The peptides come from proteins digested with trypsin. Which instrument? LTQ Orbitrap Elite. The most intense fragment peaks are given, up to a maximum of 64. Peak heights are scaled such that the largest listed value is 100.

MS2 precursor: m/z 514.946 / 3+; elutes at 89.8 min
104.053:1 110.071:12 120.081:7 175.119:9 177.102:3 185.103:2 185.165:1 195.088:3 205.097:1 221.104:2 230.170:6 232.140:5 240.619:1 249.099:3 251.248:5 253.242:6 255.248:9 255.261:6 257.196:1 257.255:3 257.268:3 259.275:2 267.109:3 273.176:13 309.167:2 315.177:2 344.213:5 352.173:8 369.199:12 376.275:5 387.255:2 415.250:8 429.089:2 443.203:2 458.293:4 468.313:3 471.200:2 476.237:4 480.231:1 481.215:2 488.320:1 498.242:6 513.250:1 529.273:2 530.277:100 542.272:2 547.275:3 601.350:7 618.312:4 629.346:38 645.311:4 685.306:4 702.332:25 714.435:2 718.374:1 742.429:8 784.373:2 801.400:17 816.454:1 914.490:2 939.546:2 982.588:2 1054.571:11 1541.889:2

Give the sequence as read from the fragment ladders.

Converting the precursor at m/z 514.946 (3+) to neutral mass gives 1541.816 Da.

y ions in order from the C-terminus, measured from water plus a proton (19.018):
y1 175.119: +156.101 = R
y2 232.140: +57.021 = G
y3 369.199: +137.059 = H
y4 498.242: +129.043 = E
y5 645.311: +147.069 = F
y6 702.332: +57.021 = G
y7 801.400: +99.068 = V
y8 914.490: +113.090 = L/I
Step from the final y ion to the whole peptide (MH+): 628.33 = an unresolved gap

Reading from the N-terminal end, the b series starts at a proton (1.007):
b1 344.213: +343.206 = N with the terminal +229.16
b2 415.250: +71.037 = A
b3 530.277: +115.027 = D
b4 629.346: +99.069 = V
b5 742.429: +113.083 = L/I

Match = (+229.16)-NADVIVGFEHGR, mass (calc.) = 1541.815 Da. The steps do not tell L from I, so the letters chosen there are not shown by the ladders.

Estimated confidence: confident
Identified fragments: 175.119 -> y1, 232.140 -> y2, 369.199 -> y3, 185.103 -> y3^2+, 498.242 -> y4, 645.311 -> y5, 702.332 -> y6, 801.400 -> y7, 914.490 -> y8, 344.213 -> b1, 415.250 -> b2, 530.277 -> b3, 629.346 -> b4, 742.429 -> b5, 352.173 -> y3-NH3, 480.231 -> y4-H2O, 481.215 -> y4-NH3, 240.619 -> y4-H2O^2+, 685.306 -> y6-NH3, 784.373 -> y7-NH3, 513.250 -> b3-NH3, 387.255 -> a2, 601.350 -> a4, 714.435 -> a5, 177.102 -> internal-GF-CO, 195.088 -> internal-HG, 205.097 -> internal-GF, 249.099 -> internal-EH-H2O, 267.109 -> internal-EH, 471.200 -> internal-GFEH, 110.071 -> imm H, 120.081 -> imm F, 230.170 -> cleaved tag